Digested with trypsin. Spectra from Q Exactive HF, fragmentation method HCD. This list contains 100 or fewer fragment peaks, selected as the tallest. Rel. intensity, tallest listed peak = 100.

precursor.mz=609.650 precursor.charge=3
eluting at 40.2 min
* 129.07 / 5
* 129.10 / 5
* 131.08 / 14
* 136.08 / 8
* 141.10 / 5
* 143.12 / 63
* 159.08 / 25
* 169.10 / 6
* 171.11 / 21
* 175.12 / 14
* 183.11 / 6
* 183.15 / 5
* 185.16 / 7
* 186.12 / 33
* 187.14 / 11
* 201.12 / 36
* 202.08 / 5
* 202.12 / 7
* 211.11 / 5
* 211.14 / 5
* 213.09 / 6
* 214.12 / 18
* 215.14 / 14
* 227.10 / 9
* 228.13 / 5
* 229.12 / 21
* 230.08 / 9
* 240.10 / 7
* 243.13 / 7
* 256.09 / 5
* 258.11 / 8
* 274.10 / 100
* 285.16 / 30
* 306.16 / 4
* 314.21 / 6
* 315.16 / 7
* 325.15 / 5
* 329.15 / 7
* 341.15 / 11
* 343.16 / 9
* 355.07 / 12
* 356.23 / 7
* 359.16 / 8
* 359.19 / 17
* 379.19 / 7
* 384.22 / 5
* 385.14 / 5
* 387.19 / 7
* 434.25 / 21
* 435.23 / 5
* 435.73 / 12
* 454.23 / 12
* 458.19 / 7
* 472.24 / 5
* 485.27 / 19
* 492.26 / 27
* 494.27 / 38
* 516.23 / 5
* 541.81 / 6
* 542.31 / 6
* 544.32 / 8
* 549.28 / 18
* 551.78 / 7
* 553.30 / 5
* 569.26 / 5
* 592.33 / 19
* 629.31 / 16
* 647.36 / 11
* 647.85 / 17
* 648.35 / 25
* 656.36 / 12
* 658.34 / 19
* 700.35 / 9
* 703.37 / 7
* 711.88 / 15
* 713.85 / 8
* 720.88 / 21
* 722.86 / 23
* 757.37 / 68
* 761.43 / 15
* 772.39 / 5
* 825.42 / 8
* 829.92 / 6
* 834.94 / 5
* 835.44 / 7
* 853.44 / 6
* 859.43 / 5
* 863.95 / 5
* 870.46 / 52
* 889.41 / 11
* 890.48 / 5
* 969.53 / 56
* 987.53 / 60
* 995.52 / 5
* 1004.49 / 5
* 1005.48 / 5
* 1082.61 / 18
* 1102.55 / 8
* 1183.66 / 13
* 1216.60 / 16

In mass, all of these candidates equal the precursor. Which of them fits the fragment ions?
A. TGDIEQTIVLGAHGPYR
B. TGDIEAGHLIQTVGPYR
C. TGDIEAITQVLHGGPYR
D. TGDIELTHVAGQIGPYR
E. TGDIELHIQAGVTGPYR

TGDIEQTIVLGAHGPYR, choice A. Matched b and y fragment ions: 23 for A, 12 for B, 12 for C, 11 for D and 11 for E.

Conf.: very strong, 99%
Fragment ions:
274.10 → b3
757.37 → y7
969.53 → y9
870.46 → y8
201.12 → DI-28 internal
492.26 → y4
159.08 → b2
720.88 → y13^2
229.12 → DI internal
592.33 → y11^2
485.27 → y9^2
1082.61 → y10
359.19 → a4
647.85 → y12-17^2
629.31 → y5
711.88 → y13-18^2
215.14 → TI internal
131.08 → a2
175.12 → y1
1183.66 → y11
656.36 → y12^2
435.73 → y8^2
647.36 → y12-18^2
341.15 → EQT-18 internal
187.14 → TI-28 internal
700.35 → y6
258.11 → EQ internal
136.08 → immonium Y
359.16 → EQT internal
315.16 → y5^2
379.19 → y7^2
835.44 → y15^2+i
243.13 → IE internal
387.19 → b4
240.10 → EQ-18 internal
542.31 → y10^2+i
314.21 → TIV internal
541.81 → y10^2
516.23 → b5
435.23 → y3
129.07 → GA internal
472.24 → IEQT internal
256.09 → b3-18
834.94 → y15^2
Probable co-eluting peptide: GLNVEVNDPELVDMRK, charge 3, m/z 609.98; its peaks: b2 171.11, b3 285.16, b4 384.22, y3 434.25, y4 549.28, y5 648.35, y6 761.43, y7 890.48, y8 987.53, y9 1102.55, y10 1216.60